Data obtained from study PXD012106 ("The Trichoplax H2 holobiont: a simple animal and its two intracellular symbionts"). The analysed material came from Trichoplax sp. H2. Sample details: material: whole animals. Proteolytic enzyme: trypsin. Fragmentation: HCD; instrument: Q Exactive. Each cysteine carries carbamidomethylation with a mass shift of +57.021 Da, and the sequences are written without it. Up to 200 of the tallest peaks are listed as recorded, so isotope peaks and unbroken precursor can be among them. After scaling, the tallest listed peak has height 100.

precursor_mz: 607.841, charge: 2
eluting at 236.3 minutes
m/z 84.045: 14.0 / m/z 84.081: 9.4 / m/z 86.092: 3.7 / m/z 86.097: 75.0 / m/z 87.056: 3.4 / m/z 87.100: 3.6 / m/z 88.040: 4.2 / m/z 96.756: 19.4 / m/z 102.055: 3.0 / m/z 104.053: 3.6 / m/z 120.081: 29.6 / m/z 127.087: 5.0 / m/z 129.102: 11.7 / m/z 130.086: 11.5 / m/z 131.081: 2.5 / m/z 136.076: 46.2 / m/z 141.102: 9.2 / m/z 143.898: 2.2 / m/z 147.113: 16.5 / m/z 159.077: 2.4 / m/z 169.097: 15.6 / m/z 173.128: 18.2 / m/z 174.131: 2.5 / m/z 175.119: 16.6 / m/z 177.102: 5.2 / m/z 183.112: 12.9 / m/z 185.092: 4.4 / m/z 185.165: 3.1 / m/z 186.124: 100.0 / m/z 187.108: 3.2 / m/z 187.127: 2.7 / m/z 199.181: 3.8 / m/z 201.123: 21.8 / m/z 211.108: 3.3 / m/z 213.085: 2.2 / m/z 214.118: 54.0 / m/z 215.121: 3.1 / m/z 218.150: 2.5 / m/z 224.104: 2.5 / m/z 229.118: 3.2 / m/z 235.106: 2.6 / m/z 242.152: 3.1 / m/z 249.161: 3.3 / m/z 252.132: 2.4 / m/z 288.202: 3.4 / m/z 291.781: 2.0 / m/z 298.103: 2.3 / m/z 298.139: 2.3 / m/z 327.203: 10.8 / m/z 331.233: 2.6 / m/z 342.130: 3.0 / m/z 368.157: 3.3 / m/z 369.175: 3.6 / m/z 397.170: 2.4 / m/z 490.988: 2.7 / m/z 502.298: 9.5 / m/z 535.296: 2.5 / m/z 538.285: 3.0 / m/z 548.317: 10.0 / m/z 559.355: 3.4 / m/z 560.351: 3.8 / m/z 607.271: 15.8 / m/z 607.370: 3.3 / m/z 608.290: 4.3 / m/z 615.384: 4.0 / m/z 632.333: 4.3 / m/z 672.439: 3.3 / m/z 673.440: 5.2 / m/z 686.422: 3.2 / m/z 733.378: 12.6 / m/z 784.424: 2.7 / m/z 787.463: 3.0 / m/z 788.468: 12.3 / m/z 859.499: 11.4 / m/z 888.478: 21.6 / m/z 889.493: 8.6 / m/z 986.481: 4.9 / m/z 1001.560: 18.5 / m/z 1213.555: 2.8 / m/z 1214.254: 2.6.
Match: NVISDAIGNLAK
Conf.: 0.99
Chemical formula: C52H91N15O18; Matched intensity: 50%; Bonds covered: 8 of 11; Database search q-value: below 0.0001; Residues the ladder does not order: N1-V2, S4-D5, G8-N9
Interpreted peaks:
y1: 147.113
y2: 218.150
y3: 331.233
y5: 502.298
y6: 615.384
y7: 686.422
y9: 888.478
y10: 1001.560
b2: 214.118
b3: 327.203
y1-H2O: 129.102
y1-NH3: 130.086
y2-NH3: 201.123
y8-NH3: 784.424
a1: 87.056
a2: 186.124
int(AIG): 242.152
immonium K-NH3: 84.081
immonium L/I: 86.097
immonium D: 88.040
immonium L/I 13C: 87.100
a2 13C: 187.127
b2 13C: 215.121